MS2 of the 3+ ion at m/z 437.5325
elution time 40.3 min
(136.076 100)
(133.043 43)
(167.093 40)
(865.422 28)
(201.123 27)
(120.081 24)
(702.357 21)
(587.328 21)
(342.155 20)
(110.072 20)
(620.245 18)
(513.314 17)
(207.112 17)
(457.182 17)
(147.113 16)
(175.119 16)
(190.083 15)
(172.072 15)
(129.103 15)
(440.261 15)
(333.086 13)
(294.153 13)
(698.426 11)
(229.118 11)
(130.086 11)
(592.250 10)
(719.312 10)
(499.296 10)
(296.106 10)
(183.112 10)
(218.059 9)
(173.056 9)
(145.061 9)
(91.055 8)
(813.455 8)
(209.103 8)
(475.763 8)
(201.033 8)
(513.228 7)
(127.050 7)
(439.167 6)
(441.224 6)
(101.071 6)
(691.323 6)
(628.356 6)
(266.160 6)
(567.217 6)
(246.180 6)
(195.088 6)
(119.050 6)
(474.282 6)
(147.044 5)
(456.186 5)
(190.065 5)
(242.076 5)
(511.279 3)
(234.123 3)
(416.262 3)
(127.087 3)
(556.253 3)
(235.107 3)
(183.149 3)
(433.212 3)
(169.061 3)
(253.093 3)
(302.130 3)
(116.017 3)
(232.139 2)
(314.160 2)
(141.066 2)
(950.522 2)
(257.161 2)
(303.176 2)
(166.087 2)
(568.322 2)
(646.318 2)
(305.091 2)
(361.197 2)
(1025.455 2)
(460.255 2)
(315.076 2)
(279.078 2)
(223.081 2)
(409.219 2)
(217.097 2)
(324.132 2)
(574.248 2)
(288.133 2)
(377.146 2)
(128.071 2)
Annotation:
- 110.072: immonium H
- 120.081: immonium F
- 129.103: y1-H2O
- 130.086: y1-NH3
- 133.043: immonium C(cam)
- 136.076: immonium Y
- 147.113: y1
- 201.123: a2
- 229.118: b2
- 246.180: y2
- 333.086: internal-DGC[+57.0215]
- 433.212: y6++
- 440.261: y3
- 441.224: internal-FH[+57.0215]V
- 457.182: internal-DFH[+57.0215]
- 513.228: y7++
- 556.253: internal-DFH[+57.0215]V
- 587.328: y4
- 620.245: internal-YDFH[+57.0215]
- 702.357: y5
- 865.422: y6
- 1025.455: y7
Call: IDGC[+57.0215]YDFH[+57.0215]VK - 90%
Modifications: carbamidomethylation on C4 and carbamidomethylation on H8
Calculated monoisotopic mass: 1309.5761 Da
Error: -0.3 ppm
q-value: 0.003
From protein: Alpha-2-macroglobulin (DPMN_107739, A0A9D4K7I7)
Location: 317-326
Species: Dreissena polymorpha
Stretches of unproven order: I1-D2

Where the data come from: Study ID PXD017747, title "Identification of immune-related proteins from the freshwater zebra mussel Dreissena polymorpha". The analysed material came from Dreissena polymorpha. The proteins were cleaved with trypsin. For these measurements the instrument was Q Exactive HF.